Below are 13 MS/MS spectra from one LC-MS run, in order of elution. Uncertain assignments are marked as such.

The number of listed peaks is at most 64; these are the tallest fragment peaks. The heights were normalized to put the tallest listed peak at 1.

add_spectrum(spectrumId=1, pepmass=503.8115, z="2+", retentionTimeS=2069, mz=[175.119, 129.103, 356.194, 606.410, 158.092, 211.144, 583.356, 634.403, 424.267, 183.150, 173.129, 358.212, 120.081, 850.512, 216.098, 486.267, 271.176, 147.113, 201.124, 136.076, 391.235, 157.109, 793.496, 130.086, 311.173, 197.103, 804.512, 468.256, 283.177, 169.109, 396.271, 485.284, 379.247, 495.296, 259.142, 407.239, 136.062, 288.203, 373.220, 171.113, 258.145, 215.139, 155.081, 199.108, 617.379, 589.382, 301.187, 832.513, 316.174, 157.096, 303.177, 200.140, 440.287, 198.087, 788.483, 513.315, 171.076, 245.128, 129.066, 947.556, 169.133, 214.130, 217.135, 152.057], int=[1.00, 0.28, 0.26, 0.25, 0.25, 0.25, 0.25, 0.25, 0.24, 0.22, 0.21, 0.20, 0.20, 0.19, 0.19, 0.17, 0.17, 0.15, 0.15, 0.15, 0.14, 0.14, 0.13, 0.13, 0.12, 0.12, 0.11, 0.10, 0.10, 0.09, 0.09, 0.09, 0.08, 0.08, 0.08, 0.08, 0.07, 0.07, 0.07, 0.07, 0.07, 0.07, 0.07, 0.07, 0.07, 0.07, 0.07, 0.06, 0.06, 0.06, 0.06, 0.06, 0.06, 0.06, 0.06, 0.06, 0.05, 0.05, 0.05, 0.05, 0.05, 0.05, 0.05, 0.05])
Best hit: RGPIPLPTR - secure
Labelled peaks:
- 157.109: y1-H2O
- 158.092: y1-NH3
- 175.119: y1
- 197.103: b2-NH3
- 214.130: b2
- 259.142: y2-NH3
- 283.177: y5-H2O(2+)
- 356.194: y3-NH3
- 373.220: y3
- 396.271: a4
- 407.239: b4-NH3
- 424.267: b4
- 495.296: prec-NH3(2+)
- 583.356: y5
- 606.410: a6
- 617.379: b6-NH3
- 634.403: b6
- 793.496: y7
- 804.512: a8
- 832.513: b8
- 850.512: y8

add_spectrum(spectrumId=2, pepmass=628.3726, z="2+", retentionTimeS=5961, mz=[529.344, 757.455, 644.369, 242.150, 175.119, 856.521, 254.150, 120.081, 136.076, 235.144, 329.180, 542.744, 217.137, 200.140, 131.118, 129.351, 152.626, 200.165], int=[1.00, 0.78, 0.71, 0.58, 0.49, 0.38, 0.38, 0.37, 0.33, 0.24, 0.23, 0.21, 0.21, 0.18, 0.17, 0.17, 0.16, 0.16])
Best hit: ASLQVLN(deam)AIAVR - probable
Labelled peaks:
- 175.119: y1
- 242.150: LQ internal
- 254.150: b3-H2O
- 329.180: SLQ internal
- 529.344: y5
- 644.369: y6
- 757.455: y7
- 856.521: y8

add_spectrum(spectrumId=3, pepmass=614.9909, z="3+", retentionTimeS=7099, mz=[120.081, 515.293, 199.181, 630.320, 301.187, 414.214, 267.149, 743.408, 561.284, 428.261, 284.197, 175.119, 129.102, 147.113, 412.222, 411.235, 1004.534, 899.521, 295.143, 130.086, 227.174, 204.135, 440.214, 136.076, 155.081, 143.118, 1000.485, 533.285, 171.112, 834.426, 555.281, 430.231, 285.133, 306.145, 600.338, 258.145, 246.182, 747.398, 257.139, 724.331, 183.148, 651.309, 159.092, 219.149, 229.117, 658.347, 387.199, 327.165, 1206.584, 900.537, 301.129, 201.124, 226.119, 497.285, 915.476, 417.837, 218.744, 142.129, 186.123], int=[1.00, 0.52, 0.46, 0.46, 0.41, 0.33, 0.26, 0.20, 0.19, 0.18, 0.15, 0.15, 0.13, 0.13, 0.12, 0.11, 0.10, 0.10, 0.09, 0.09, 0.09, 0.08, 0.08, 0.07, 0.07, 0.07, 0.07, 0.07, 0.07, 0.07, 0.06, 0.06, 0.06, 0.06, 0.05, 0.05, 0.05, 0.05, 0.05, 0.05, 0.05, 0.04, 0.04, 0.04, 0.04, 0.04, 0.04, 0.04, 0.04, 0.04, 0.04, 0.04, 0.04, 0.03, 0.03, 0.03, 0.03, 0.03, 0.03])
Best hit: LYHFPLGGDVIDSPGVR as its M+1 isotope - secure
Labelled peaks:
- 120.081: imm(F)
- 136.076: imm(Y)
- 143.118: LG-CO internal
- 155.081: PG internal
- 171.112: LG internal
- 175.119: y1
- 201.124: ID-CO internal
- 229.117: ID internal
- 257.139: HF-CO internal
- 285.133: HF internal
- 301.129: YH internal
- 411.235: y4-NH3
- 414.214: b3
- 428.261: y4
- 440.214: PLGGD internal
- 497.285: y5-H2O
- 515.293: y5
- 533.285: a4
- 561.284: b4
- 630.320: y6
- 743.408: y7
- 834.426: b16(2+)
- 1000.485: b9

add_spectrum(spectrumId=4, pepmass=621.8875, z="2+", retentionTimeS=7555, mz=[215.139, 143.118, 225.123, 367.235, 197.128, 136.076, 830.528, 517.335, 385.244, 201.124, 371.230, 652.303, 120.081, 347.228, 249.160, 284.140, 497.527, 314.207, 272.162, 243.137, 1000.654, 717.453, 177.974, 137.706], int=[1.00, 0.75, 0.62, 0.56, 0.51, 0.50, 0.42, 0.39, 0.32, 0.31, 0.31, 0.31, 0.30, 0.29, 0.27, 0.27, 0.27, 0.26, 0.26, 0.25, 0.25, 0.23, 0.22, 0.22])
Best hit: ELGILTVAVVTK - probable
Labelled peaks:
- 201.124: TV internal
- 215.139: a2
- 225.123: b2-H2O
- 243.137: b2
- 272.162: a3
- 314.207: LTV internal
- 347.228: y3
- 371.230: TVAV internal
- 385.244: GILT internal
- 517.335: y5
- 717.453: y7
- 830.528: y8
- 1000.654: y10

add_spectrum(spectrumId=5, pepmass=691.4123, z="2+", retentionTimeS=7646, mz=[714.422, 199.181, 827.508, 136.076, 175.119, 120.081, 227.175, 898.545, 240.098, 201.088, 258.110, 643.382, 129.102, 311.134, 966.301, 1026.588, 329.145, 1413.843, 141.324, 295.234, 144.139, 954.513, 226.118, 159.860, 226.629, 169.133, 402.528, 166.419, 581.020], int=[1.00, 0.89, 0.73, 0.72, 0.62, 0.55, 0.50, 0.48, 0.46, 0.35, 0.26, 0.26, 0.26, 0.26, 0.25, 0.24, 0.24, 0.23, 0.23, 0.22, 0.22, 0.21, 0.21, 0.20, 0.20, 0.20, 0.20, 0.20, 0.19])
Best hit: LLEQAIAQNLLR - secure
Labelled peaks:
- 175.119: y1
- 199.181: a2
- 227.175: b2
- 240.098: EQ-H2O internal
- 258.110: EQ internal
- 311.134: EQA-H2O internal
- 329.145: EQA internal
- 643.382: y5
- 714.422: y6
- 827.508: y7
- 898.545: y8

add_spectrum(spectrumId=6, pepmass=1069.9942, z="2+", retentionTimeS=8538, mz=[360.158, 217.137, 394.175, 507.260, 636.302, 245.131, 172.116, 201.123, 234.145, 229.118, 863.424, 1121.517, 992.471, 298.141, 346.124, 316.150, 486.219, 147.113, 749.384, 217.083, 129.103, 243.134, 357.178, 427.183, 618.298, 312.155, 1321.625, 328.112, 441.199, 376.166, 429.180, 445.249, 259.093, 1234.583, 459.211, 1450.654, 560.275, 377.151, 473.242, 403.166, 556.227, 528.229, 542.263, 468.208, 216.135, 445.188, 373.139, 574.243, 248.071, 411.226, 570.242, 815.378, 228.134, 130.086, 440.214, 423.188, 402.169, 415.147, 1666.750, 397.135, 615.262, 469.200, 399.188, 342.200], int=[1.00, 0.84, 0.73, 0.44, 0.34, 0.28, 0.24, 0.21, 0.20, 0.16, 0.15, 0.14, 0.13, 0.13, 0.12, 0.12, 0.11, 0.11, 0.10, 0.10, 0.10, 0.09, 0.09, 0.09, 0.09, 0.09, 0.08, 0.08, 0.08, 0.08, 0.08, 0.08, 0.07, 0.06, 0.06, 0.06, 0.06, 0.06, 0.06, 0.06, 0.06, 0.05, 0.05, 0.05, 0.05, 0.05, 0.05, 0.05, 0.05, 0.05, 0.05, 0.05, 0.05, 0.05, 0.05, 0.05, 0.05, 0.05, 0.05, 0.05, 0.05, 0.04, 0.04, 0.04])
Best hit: MIDLSEESLEENIEIC(cam)SK - secure
Labelled peaks:
- 129.103: y1-H2O
- 130.086: y1-NH3
- 147.113: y1
- 201.123: LS internal
- 216.135: y2-H2O
- 217.083: SE internal
- 217.137: a2
- 228.134: NI internal
- 229.118: ID internal
- 234.145: y2
- 243.134: LE internal
- 245.131: b2
- 248.071: C(cam)S internal
- 259.093: EE internal
- 298.141: DLS-H2O internal
- 316.150: DLS internal
- 328.112: SEE-H2O internal
- 342.200: IDL internal
- 346.124: SEE internal
- 357.178: ENI internal
- 360.158: b3
- 376.166: y3-H2O
- 377.151: y3-NH3
- 394.175: y3
- 403.166: EIC(cam) internal
- 445.249: a4
- 459.211: LSEE internal
- 473.242: b4
- 486.219: LEEN internal
- 507.260: y4
- 542.263: b5-H2O
- 560.275: b5
- 636.302: y5
- 749.384: y6
- 863.424: y7
- 992.471: y8
- 1121.517: y9
- 1321.625: y11
- 1666.750: y14

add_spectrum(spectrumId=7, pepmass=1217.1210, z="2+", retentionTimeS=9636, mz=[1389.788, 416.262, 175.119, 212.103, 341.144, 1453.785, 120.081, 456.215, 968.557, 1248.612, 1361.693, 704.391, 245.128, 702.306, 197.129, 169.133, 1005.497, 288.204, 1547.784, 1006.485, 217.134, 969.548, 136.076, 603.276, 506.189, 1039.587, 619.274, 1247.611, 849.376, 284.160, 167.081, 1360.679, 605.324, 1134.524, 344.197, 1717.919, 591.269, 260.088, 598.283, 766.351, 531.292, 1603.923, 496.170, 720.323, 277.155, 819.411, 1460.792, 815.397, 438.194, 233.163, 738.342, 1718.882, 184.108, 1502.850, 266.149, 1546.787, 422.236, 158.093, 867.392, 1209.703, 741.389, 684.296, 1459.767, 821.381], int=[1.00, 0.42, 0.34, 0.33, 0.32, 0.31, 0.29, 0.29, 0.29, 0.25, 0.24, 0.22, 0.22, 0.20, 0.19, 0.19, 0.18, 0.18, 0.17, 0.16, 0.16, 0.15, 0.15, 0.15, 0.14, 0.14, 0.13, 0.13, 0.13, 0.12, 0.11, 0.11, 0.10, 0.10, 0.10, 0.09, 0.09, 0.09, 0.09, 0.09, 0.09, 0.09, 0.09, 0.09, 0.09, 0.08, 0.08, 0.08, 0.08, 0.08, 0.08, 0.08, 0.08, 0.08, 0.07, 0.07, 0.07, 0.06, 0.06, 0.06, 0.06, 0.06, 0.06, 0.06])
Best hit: FIPNENGLSVILEGEDVSTEIR as its M+2 isotope - uncertain; else FIPNEN(deam)GLSVILEGEDVSTEIR as its M+1 isotope - outside chance; else FIPN(deam)ENGLSVILEGEDVSTEIR as its M+1 isotope - outside chance
A deamidated peptide is hard to tell from a heavier isotope of the unmodified one.
Labelled peaks (first sequence):
- 120.081: imm(F)
- 158.093: y1-NH3
- 175.119: y1
- 233.163: a2
- 288.204: y2
- 341.144: PNE internal
- 605.324: y5
- 704.391: y6
- 819.411: y7
- 1005.497: y9
- 1134.524: y10
- 1247.611: y11
- 1248.612: y11+i
- 1360.679: y12
- 1361.693: y12+i
- 1459.767: y13
- 1546.787: y14
- 1547.784: y14+i
Probable co-eluting peptide: FPVSGDYTIPM(ox)GLAPLNIDIQR (2+), giving b2 245.128, b3 344.197, y3 416.262, y4 531.292, b6 603.276, b8 867.392, y8 968.557, y9 1039.587, y13 1453.785

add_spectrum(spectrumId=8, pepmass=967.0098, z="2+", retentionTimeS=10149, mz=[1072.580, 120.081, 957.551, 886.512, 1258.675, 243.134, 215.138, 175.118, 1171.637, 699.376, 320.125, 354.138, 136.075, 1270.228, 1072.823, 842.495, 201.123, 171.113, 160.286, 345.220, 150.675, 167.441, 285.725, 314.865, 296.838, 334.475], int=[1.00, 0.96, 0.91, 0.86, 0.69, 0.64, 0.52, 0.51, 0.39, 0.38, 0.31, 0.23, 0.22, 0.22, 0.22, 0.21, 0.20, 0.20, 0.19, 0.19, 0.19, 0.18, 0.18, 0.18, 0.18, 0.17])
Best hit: LEFN(deam)GLSVDAPLMSIVAR - probable
Labelled peaks:
- 120.081: imm(F)
- 171.113: GL internal
- 175.118: y1
- 201.123: LS internal
- 215.138: a2
- 243.134: b2
- 320.125: FN(deam)G internal
- 345.220: y3
- 886.512: y8
- 957.551: y9
- 1072.580: y10
- 1171.637: y11
- 1258.675: y12

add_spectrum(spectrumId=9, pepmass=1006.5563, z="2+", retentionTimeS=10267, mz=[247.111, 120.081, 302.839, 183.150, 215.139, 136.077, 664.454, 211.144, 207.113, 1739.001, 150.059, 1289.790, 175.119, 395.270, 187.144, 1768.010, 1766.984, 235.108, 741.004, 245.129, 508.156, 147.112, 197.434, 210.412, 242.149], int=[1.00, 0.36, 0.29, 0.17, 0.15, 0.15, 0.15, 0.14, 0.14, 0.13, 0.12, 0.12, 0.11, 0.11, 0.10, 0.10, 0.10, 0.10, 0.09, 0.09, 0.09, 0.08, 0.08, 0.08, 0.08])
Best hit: LPLALRPGMVIGALSFEPM - probable
Labelled peaks:
- 120.081: imm(F)
- 150.059: y1
- 183.150: a2
- 207.113: SF-CO internal
- 211.144: b2
- 235.108: SF internal
- 242.149: IGA internal
- 247.111: y2
- 395.270: b4
- 664.454: b6
- 1289.790: b13

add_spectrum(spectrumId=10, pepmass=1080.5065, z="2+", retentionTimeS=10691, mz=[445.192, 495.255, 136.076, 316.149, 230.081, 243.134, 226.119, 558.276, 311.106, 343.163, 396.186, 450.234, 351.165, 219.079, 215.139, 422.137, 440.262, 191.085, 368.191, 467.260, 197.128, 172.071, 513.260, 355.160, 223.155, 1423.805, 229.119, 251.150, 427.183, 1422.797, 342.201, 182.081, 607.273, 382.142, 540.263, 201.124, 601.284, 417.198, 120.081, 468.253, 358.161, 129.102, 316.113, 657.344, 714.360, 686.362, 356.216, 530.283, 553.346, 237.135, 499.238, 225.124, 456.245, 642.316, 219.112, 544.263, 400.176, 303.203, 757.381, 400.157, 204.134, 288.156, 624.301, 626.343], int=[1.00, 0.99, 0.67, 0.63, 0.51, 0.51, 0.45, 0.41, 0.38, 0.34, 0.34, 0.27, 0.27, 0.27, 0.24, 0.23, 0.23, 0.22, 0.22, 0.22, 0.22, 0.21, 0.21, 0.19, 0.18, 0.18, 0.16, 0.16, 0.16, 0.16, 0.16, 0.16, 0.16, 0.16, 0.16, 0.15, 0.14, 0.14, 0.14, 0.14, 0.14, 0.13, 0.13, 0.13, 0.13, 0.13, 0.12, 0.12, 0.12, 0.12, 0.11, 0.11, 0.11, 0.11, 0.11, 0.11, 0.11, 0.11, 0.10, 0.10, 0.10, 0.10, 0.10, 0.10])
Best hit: SDIEIVGINDLLDAEYM(ox)AY - probable
Labelled peaks:
- 136.076: imm(Y)
- 182.081: y1
- 288.156: a3
- 316.113: DAE internal
- 316.149: b3
- 342.201: EIV internal
- 343.163: IND internal
- 356.216: IEI internal
- 358.161: DIE internal
- 382.142: y3-H2O
- 400.157: y3
- 417.198: a4
- 427.183: b4-H2O
- 445.192: b4
- 456.245: INDL internal
- 530.283: a5
- 540.263: b5-H2O
- 558.276: b5
- 657.344: b6
- 714.360: b7

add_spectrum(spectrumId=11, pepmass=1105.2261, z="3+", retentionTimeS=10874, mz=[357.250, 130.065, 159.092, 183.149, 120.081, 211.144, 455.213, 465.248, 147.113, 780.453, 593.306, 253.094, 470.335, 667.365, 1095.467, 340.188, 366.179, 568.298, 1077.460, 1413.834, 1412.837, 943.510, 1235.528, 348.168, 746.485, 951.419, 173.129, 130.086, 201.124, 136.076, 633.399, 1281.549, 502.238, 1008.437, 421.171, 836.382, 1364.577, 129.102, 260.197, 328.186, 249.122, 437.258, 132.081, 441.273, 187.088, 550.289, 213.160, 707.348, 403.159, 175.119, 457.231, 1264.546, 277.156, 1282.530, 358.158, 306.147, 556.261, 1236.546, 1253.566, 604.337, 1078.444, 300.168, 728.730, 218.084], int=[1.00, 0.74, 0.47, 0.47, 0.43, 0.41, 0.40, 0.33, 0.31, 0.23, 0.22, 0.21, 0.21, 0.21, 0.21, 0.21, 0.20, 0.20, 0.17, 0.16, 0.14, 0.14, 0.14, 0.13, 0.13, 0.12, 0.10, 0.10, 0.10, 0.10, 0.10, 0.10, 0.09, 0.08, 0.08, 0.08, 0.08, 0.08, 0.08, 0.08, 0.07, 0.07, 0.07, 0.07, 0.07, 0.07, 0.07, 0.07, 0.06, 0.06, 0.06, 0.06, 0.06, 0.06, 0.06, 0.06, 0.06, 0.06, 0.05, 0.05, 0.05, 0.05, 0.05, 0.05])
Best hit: HDLVQNEDGSWTVN(deam)GFTPLEDLVLYIPIK - probable
Labelled peaks:
- 120.081: imm(F)
- 129.102: y1-H2O
- 130.086: y1-NH3
- 136.076: imm(Y)
- 147.113: y1
- 159.092: imm(W)
- 173.129: TV-CO internal
- 183.149: PL-CO internal
- 201.124: TV internal
- 211.144: PL internal
- 213.160: LV internal
- 249.122: FT internal
- 253.094: b2
- 260.197: y2
- 277.156: LY internal
- 306.147: GFT internal
- 328.186: DLV internal
- 340.188: PLE internal
- 348.168: b3-H2O
- 357.250: y3
- 366.179: b3
- 421.171: N(deam)GFT internal
- 441.273: DLVL internal
- 455.213: PLED internal
- 457.231: EDLV internal
- 465.248: b4
- 470.335: y4
- 568.298: PLEDL internal
- 593.306: b5
- 633.399: y5
- 667.365: PLEDLV internal
- 707.348: b6
- 746.485: y6
- 836.382: b7
- 951.419: b8
- 1008.437: b9
- 1077.460: b10-H2O
- 1078.444: b10-NH3
- 1095.467: b10
- 1281.549: b11
- 1364.577: b12-H2O
- 1412.837: y12
- 1413.834: y12+i

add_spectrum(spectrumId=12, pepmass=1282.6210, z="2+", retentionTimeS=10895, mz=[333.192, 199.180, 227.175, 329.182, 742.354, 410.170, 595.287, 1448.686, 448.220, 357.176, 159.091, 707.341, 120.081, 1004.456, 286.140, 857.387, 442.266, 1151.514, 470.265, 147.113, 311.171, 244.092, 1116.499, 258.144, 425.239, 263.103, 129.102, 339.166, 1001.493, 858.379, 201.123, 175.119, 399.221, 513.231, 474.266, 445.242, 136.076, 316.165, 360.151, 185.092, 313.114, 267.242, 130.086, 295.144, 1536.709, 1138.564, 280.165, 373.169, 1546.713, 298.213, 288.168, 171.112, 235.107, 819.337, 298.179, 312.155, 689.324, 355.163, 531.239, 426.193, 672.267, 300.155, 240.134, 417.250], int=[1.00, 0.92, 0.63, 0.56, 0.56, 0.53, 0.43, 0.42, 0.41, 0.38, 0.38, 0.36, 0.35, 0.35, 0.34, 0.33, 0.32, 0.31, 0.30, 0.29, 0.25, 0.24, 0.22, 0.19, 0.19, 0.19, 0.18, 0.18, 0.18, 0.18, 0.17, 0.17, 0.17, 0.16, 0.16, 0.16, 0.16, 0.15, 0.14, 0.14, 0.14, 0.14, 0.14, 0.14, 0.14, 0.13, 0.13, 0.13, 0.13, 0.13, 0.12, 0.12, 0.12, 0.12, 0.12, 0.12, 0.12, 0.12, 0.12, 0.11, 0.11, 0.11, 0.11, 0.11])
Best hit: LIAN(deam)GISSANSSPSLFFDFFDWK - probable
Labelled peaks:
- 120.081: imm(F)
- 129.102: y1-H2O
- 130.086: y1-NH3
- 147.113: y1
- 159.091: imm(W)
- 171.112: GI internal
- 185.092: SP internal
- 199.180: a2
- 201.123: IS internal
- 227.175: b2
- 235.107: FD-CO internal
- 240.134: GIS-H2O internal
- 244.092: AN(deam)G internal
- 258.144: GIS internal
- 263.103: FD internal
- 280.165: PSL-H2O internal
- 286.140: N(deam)GI internal
- 295.144: FF internal
- 298.179: PSL internal
- 298.213: b3
- 300.155: IAN(deam) internal
- 316.165: y2-NH3
- 333.192: y2
- 357.176: IAN(deam)G internal
- 360.151: SSAN internal
- 373.169: N(deam)GIS internal
- 410.170: FFD internal
- 442.266: a5
- 445.242: PSLF internal
- 448.220: y3
- 470.265: b5
- 595.287: y4
- 707.341: PSLFFD internal
- 742.354: y5
- 857.387: y6
- 1004.456: y7
- 1151.514: y8
- 1448.686: y11

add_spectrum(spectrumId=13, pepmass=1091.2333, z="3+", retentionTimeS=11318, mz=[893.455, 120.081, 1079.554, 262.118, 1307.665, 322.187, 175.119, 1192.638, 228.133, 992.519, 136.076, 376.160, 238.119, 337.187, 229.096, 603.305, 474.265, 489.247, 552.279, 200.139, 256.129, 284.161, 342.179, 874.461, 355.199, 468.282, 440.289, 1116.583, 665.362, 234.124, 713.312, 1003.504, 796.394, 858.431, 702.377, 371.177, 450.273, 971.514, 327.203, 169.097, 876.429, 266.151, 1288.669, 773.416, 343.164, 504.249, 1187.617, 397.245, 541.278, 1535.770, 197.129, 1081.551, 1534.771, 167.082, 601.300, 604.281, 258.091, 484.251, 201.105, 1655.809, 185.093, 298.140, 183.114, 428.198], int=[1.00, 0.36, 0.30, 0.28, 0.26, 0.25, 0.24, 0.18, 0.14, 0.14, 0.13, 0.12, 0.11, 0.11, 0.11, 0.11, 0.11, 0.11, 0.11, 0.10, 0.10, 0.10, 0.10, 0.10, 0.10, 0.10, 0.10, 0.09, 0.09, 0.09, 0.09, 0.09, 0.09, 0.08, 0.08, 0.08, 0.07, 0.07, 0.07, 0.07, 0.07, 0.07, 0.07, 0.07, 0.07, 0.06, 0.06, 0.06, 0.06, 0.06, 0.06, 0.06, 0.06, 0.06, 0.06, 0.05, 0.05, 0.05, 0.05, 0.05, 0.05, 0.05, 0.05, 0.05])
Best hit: AP(ox)SVLFNELFNNINFNIDLSVPMLTEFR as its M+1 isotope - probable
Labelled peaks:
- 120.081: imm(F)
- 167.082: b2-H2O
- 175.119: y1
- 185.093: b2
- 197.129: VP internal
- 200.139: NI-CO internal
- 228.133: NI internal
- 234.124: FN-CO internal
- 262.118: FN internal
- 266.151: SVP-H2O internal
- 284.161: SVP internal
- 322.187: y2
- 342.179: NNI internal
- 343.164: NID internal
- 376.160: FNN internal
- 397.245: LSVP internal
- 489.247: LFNN internal
- 504.249: LFNE internal
- 552.279: y4
- 665.362: y5
- 796.394: y6
- 876.429: y7-NH3
- 893.455: y7
- 992.519: y8
- 1003.504: y17-NH3(2+)
- 1079.554: y9
- 1192.638: y10
- 1307.665: y11

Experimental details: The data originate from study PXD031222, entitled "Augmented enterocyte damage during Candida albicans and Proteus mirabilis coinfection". The study covers Candida albicans and Proteus mirabilis HI4320. The sample: strain: HI4320; medium: KBM cell culture medium; treatment: none (unconditioned medium); time: 5 h. Protein cleavage by trypsin. Spectrometer: Q Exactive HF.